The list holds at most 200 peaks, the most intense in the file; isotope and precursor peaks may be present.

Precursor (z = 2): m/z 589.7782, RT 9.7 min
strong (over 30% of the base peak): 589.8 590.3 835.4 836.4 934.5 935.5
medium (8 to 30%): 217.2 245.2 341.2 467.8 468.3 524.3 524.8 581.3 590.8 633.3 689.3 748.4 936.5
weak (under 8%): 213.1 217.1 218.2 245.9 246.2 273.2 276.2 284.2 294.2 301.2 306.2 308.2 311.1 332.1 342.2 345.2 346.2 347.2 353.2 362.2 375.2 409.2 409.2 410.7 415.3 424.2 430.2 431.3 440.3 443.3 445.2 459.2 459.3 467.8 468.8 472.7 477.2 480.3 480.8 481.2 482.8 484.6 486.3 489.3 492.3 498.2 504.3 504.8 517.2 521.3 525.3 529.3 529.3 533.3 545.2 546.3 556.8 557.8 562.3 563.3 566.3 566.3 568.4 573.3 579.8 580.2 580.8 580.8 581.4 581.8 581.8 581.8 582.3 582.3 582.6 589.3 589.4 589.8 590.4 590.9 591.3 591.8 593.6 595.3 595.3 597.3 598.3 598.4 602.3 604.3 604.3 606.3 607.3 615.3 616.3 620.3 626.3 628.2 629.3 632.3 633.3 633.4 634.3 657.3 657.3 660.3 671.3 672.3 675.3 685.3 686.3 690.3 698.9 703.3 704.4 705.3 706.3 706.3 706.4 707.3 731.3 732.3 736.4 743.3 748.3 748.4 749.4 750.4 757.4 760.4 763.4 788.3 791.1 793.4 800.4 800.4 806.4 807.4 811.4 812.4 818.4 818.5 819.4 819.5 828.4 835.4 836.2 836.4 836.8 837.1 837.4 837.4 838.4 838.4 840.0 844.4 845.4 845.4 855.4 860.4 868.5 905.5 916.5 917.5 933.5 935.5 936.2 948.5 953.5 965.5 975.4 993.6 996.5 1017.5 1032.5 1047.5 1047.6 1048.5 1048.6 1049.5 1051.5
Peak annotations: y3+ at 341.2, y4+ at 504.3, y5+ at 633.3, y6+ at 748.4, y7+ at 835.4, y8+ at 934.5, y8++ at 467.8, y9++ at 524.3, b2+ at 245.2, b5+ at 546.3, b6+ at 675.3, b9+ at 1032.5, y5-NH3+ at 616.3, y6-NH3+ at 731.3, y7-NH3+ at 818.4, y8-H2O+ at 916.5, b6-H2O+ at 657.3, a2+ at 217.2, y6-NH3+ isotope at 732.3, y8-H2O+ isotope at 917.5, y8+ isotope at 935.5
Proposed peptide: MLVSDEYHGK
How sure: high
Not ruled out: n/a
Modified residues: none
Elemental formula: C51H79N13O17S
Monoisotopic mass: 1177.5438 Da
Precursor mass error: -1.6 ppm
Intensity explained: 36%
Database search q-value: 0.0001
From protein: Ergosterol biosynthesis protein 29 (ERG29, P40207)
Residues: 83-92
Species: Saccharomyces cerevisiae
Neutral mass: 1177.542 Da
Order taken from the database: H8-G9

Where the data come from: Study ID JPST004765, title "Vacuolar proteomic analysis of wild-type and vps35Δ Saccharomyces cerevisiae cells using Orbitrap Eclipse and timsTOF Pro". The sample material stems from Saccharomyces cerevisiae. Recorded for this sample: strain: BY4741; material: isolated vacuoles; genotype: vps35 deletion; time: stationary phase. Proteolysis: trypsin. Fragments were measured at unit resolution, so match them within 0.5 m/z.